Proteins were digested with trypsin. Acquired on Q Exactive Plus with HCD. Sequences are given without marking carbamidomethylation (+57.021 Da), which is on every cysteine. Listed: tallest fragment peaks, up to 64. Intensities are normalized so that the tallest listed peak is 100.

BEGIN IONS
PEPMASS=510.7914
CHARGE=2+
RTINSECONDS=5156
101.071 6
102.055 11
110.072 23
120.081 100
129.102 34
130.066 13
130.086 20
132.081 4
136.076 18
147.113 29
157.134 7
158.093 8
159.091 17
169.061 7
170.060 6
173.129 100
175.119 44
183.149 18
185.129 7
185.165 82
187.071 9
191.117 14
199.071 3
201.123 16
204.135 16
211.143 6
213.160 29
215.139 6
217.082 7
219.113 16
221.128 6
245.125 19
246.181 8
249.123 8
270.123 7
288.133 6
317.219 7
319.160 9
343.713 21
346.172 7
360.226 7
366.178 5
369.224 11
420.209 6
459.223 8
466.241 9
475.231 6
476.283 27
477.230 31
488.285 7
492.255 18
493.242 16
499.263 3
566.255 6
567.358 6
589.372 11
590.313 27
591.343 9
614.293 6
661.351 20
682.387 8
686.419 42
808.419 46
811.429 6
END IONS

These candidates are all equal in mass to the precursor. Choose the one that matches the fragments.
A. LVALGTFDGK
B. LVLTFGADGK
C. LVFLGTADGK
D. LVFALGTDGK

Candidate D.

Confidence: 0.99
Annotated peaks: 147.113 = y1, 204.135 = y2, 319.160 = y3, 420.209 = y4, 477.230 = y5, 590.313 = y6, 661.351 = y7, 808.419 = y8, 213.160 = b2, 360.226 = b3, 129.102 = y1-18, 130.086 = y1-17, 459.223 = y5-18, 185.165 = a2, 120.081 = imm F